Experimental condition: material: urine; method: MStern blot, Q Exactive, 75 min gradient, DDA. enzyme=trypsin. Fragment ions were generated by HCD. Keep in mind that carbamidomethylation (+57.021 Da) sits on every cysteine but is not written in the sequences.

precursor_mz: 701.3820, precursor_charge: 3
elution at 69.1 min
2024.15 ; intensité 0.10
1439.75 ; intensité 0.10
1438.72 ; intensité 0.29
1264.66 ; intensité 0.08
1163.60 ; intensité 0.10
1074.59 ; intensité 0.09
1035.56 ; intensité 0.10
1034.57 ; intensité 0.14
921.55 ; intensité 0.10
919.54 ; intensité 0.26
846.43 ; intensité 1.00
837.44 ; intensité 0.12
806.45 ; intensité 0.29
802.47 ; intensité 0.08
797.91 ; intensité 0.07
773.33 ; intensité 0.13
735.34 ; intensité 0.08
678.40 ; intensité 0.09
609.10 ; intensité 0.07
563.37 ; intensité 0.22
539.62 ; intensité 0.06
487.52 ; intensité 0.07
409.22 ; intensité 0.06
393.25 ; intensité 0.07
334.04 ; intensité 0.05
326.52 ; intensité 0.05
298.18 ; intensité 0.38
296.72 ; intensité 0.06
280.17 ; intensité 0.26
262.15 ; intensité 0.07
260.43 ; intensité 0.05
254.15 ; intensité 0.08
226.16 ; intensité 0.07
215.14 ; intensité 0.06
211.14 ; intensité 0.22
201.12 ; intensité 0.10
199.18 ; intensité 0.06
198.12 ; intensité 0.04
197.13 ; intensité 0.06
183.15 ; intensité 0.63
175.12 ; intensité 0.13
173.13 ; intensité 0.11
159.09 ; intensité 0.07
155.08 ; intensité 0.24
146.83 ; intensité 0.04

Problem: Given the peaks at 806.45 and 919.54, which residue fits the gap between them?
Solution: The gap equals 113.09 and corresponds to leucine or isoleucine (L/I), which has a residue mass of 113.08.

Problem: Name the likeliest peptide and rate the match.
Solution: PISLPGVSSTEDLQDLFRK, probability 90%

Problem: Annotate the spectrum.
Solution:
* 155.08 = internal PG
* 173.13 = internal IS-CO
* 183.15 = a(2)
* 201.12 = internal IS
* 211.14 = b(2)
* 254.15 = internal PGV
* 280.17 = b(3)-H2O
* 298.18 = b(3)
* 393.25 = b(4)-H2O
* 563.37 = y(4)
* 678.40 = y(5)
* 797.91 = y(14)++
* 806.45 = y(6)
* 846.43 = y(15)++
* 919.54 = y(7)
* 1034.57 = y(8)
* 1163.60 = y(9)
* 1264.66 = y(10)
* 1438.72 = y(12)

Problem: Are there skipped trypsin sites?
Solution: No cut occurred after R18, so the count is 1.

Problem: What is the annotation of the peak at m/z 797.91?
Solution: The signal at m/z 797.91 corresponds to y(14)++, namely the last 14 residues (GVSSTEDLQDLFRK), charge 2+.

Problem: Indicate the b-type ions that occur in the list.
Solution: b2 and b3.